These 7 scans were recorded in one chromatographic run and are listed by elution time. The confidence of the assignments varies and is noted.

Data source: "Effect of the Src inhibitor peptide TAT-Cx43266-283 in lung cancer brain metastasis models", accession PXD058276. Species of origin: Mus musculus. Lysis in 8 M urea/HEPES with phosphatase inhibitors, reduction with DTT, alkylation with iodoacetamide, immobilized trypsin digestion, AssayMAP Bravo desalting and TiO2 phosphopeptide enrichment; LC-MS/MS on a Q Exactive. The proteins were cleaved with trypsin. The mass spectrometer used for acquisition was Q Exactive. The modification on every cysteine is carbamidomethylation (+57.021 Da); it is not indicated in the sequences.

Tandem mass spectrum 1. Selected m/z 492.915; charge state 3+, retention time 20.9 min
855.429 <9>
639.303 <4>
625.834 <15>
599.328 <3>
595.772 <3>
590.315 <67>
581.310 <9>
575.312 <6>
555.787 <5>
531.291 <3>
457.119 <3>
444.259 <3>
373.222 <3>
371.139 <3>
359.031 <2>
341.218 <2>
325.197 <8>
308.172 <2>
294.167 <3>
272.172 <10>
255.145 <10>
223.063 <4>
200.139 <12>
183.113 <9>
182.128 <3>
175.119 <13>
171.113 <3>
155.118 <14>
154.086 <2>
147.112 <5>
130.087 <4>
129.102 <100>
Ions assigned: 175.119 y1 +R; 272.172 y2 +P; 373.222 y3 +T; 444.259 y4 +A; 531.291 y5 +S; 639.303 y12(2+); 200.139 b2 +KA; 255.145 y2-NH3; 855.429 y9-H3PO4; 590.315 y12-H3PO4(2+); 625.834 y13-H3PO4(2+); 182.128 b2-H2O; 183.113 b2-NH3; 325.197 int(PAR)
ID: KAPARPSS[Phospho]ASATPR - tentative or KAPARPS[Phospho]SASATPR - tentative
Observed mass: 1475.723 Da

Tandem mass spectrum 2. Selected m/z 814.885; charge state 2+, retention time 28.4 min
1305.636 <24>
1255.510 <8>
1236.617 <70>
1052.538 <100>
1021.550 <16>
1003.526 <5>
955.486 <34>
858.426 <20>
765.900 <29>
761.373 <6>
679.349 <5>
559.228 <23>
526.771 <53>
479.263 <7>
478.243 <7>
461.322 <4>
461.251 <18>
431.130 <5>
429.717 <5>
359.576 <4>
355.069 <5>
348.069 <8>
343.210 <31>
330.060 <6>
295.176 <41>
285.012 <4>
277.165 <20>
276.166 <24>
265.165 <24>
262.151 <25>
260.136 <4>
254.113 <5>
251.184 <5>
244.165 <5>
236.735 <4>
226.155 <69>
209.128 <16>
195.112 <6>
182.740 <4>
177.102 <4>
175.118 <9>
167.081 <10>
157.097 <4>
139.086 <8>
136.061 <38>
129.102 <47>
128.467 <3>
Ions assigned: 175.118 y1 +R; 262.151 y2 +S; 761.373 y7; 858.426 y8 +P; 429.717 y8(2+); 955.486 y9 +P; 478.243 y9(2+); 1052.538 y10 +P; 526.771 y10(2+); 1236.617 y12 +PS; 226.155 b2 +KP; 1305.636 y13-H3PO4; 209.128 b2-NH3; 295.176 b3-H3PO4; 479.263 b5-H3PO4; 559.228 b5-H2O; 765.900 prec-H3PO4(2+); 195.112 int(PP)
ID: KPS[Phospho]PSPPPPTATESR - confident
Molecular formula: C67H110N19O26P; Intensity explained: 62%; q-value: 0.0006; Observed mass: 1627.755 Da

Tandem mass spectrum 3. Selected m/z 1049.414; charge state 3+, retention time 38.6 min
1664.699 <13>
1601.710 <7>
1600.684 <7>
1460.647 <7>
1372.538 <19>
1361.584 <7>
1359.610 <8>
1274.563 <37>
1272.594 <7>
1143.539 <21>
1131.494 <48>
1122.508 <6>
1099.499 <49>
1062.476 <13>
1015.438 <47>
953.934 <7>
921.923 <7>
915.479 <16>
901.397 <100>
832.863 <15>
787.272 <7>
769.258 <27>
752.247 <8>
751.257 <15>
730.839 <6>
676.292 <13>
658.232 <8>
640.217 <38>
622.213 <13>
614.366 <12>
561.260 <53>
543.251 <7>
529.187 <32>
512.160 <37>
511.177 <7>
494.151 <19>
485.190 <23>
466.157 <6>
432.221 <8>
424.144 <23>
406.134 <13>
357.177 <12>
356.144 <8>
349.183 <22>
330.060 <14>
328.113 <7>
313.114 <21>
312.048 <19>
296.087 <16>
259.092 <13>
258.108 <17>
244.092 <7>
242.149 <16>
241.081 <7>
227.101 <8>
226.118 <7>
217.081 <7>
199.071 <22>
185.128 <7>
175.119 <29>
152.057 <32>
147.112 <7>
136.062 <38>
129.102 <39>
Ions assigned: 175.119 y1 +R; 432.221 y3 +QE; 561.260 y4 +E; 676.292 y5 +D; 901.397 y7 +PQ; 1015.438 y8 +N; 1143.539 y9 +K; 1272.594 y10 +E; 1359.610 y11 +S; 1460.647 y12 +T; 730.839 y12(2+); 1664.699 y14 +GM[Oxidation]; 832.863 y14(2+); 953.934 y16(2+) +EI; 1131.494 y19(2+) +PEE; 217.081 b2 +ES; 543.251 y4-H2O; 921.923 y16-CH4SO(2+); 1099.499 y19-CH4SO(2+); 1122.508 y19-H2O(2+); 199.071 b2-H2O; 328.113 b3-H2O; 658.232 b6-H3PO4; 787.272 b7-H3PO4; 356.144 int(EPE); 485.190 int(EPEE)
ID: ESES[Phospho]DQEPEEEIGM[Oxidation]TSEKNPQDEQER - fairly confident or ES[Phospho]ESDQEPEEEIGM[Oxidation]TSEKNPQDEQER - doubtful
Molecular formula: C120H189N34O61PS; Intensity explained: 45%; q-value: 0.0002; Observed mass: 3145.220 Da

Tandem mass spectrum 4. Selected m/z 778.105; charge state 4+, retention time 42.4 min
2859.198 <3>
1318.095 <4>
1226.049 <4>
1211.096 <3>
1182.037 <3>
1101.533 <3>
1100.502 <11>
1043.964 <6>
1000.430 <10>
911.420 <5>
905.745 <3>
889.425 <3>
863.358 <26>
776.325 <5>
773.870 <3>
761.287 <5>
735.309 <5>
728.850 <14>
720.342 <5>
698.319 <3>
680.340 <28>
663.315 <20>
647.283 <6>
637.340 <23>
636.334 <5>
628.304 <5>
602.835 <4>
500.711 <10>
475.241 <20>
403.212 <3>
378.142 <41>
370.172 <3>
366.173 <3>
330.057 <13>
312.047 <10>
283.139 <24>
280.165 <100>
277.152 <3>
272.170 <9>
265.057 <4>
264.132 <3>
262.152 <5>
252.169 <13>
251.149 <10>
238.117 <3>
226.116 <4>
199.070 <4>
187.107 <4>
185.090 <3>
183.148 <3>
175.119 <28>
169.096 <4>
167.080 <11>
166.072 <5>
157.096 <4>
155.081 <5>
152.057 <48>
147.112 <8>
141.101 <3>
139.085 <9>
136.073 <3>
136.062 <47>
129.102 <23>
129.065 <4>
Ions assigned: 175.119 y1 +R; 475.241 y3 +YH; 647.283 y5 +GD; 776.325 y6 +E; 863.358 y7 +S; 1000.430 y8 +H; 500.711 y8(2+); 1043.964 y19(2+); 1100.502 y20(2+) +L; 1182.037 y21(2+) +Y; 911.420 y25(3+); 265.057 b2 +S[Phospho]P; 378.142 b3 +I; 1318.095 b25(2+); 167.080 b2-H3PO4; 280.165 b3-H3PO4; 155.081 int(PG); 157.096 int(PS-CO); 169.096 int(SV-H2O); 185.090 int(PS); 187.107 int(SV); 277.152 int(YL); 283.139 int(PGQ); 370.172 int(PGQS); 136.073 immonium Y
ID: S[Phospho]PIPGQSYLGTERPSSVSSVHSEGDYHR - fairly confident
Molecular formula: C129H198N39O49P; Intensity explained: 48%; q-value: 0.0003; Observed mass: 3108.391 Da

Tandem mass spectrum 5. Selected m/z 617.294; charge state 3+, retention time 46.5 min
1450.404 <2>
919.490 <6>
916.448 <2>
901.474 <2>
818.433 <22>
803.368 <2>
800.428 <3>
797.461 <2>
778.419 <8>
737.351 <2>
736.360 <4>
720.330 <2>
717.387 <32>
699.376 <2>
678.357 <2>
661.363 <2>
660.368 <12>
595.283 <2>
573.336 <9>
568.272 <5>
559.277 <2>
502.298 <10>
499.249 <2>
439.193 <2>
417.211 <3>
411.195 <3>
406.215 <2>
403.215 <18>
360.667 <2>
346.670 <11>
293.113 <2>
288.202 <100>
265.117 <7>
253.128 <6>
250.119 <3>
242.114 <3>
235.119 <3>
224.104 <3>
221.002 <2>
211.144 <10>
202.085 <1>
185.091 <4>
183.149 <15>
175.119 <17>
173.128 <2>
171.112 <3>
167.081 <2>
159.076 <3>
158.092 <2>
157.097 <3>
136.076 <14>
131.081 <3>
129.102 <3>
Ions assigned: 175.119 y1 +R; 288.202 y2 +I; 502.298 y4 +VD; 573.336 y5 +A; 660.368 y6 +S; 717.387 y7 +G; 818.433 y8 +T; 919.490 y9 +T; 211.144 b2 +LP; 499.249 b6; 158.092 y1-NH3; 699.376 y7-H2O; 800.428 y8-H2O; 901.474 y9-H2O; 736.360 b9-H3PO4; 183.149 a2; 131.081 int(TG-CO); 157.097 int(PS-CO); 159.076 int(TG); 167.081 int(PS-H2O); 171.112 int(AV); 185.091 int(PS); 224.104 int(PSG-H2O); 242.114 int(PSG)
ID: LPSGSGPAS[Phospho]PTTGSAVDIR - fairly confident
Molecular formula: C74H125N22O31P; Intensity explained: 69%; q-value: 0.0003; Observed mass: 1848.860 Da

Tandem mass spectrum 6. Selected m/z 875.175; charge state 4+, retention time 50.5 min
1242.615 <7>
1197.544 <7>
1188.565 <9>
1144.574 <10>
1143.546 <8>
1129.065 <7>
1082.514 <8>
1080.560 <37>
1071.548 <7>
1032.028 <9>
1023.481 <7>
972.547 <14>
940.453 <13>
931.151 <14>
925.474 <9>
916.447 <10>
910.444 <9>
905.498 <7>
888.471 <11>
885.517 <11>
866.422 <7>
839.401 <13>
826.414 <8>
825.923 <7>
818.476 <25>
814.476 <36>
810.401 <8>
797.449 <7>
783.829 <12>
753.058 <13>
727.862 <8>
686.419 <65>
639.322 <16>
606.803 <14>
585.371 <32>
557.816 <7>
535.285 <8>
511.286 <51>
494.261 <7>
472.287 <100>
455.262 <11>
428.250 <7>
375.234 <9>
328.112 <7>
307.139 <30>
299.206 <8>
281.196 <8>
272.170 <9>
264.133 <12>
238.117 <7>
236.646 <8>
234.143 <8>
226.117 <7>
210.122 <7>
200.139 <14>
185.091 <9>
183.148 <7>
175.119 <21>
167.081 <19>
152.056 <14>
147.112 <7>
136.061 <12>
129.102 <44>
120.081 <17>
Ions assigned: 175.119 y1 +R; 375.234 y3 +SL; 472.287 y4 +P; 236.646 y4(2+); 585.371 y5 +L; 686.419 y6 +T; 814.476 y7 +Q; 885.517 y8 +A; 972.547 y9 +S; 825.923 y17(2+); 1032.028 y20(2+) +QQR; 1080.560 y21(2+) +P; 753.058 y22(3+) +P; 200.139 b2 +AK; 299.206 b3 +V; 428.250 b4 +E; 916.447 b8; 455.262 y4-NH3; 797.449 y7-NH3; 535.285 y10-H2O(2+); 1071.548 y21-H2O(2+); 281.196 b3-H2O; 511.286 b5-H3PO4; 818.476 b8-H3PO4; 905.498 b9-H3PO4; 1143.546 b11-H3PO4; 1197.544 b23-NH3(2+); 167.081 int(PS-H2O); 185.091 int(PS); 226.117 int(PQ)
ID: AKVET[Phospho]PPLSAS[Phospho]PPQQRPPGPGTGDSAQTLPSLR - fairly confident or AKVET[Phospho]PPLS[Phospho]ASPPQQRPPGPGTGDSAQTLPSLR - doubtful
Molecular formula: C144H239N43O54P2; Intensity explained: 60%; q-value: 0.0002; Observed mass: 3496.671 Da

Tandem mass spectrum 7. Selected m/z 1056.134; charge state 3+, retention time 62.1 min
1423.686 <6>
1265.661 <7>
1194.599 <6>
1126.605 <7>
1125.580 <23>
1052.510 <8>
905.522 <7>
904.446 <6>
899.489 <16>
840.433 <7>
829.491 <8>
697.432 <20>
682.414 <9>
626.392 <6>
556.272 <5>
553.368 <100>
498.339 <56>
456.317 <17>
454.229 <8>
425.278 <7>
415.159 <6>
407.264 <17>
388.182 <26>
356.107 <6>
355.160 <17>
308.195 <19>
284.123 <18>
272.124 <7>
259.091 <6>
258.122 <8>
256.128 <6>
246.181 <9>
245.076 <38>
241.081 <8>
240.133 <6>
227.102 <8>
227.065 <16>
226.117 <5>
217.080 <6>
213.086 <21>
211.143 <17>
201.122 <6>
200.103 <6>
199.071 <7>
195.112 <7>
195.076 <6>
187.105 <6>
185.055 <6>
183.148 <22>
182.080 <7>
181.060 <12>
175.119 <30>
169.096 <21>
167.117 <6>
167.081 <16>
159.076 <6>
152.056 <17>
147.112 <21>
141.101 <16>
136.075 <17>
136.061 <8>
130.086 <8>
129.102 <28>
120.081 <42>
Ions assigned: 175.119 y1 +R; 498.339 y4 +PLI; 626.392 y5 +Q; 697.432 y6 +A; 899.489 y8 +SD; 1125.580 y10 +PE; 258.122 b2 +WA; 1194.599 y11-H3PO4; 1265.661 y12-H3PO4; 1423.686 y14-H3PO4; 904.446 y18-H3PO4(2+)
ID: WALSTEDANASDPSAEGTAS[Phospho]PESDAQPLIR - fairly confident
Molecular formula: C129H201N36O55P; Intensity explained: 20%; Observed mass: 3165.380 Da